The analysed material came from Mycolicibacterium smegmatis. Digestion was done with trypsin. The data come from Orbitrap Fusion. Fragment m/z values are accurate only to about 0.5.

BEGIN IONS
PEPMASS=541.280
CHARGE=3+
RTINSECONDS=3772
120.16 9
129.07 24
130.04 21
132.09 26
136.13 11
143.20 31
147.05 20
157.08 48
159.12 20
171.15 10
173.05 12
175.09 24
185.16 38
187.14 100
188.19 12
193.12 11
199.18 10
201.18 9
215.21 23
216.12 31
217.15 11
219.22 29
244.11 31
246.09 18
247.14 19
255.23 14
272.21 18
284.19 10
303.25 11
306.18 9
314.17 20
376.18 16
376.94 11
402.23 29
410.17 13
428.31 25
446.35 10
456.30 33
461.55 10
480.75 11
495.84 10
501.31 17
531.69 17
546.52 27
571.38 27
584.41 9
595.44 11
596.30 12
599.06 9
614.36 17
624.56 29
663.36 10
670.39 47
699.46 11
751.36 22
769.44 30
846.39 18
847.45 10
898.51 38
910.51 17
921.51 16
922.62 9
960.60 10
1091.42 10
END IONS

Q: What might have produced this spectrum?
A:
1. GWMGVGLGIHGEPGVR | almost certain

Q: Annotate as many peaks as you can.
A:
y1: 175.09
y4: 428.31
y6: 614.36
y7: 751.36
y9: 921.51
y9(2+): 461.55
y11: 1091.42
y11(2+): 546.52
y13(2+): 624.56
b2: 244.11
y1-H2O: 157.08
y3-NH3: 314.17
y4-H2O: 410.17
b10-H2O(2+): 495.84
a2: 216.12
y6-H2O or y12(2+): 596.30
immonium W: 159.12
y9 M+1: 922.62

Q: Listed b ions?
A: b2.

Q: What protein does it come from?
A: L-erythrulose 1-kinase (lerK, A0R758), residues 208 to 223.

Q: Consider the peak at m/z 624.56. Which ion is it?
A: m/z 624.56 corresponds to y13(2+), i.e. the last 13 residues (GVGLGIHGEPGVR), charge 2+.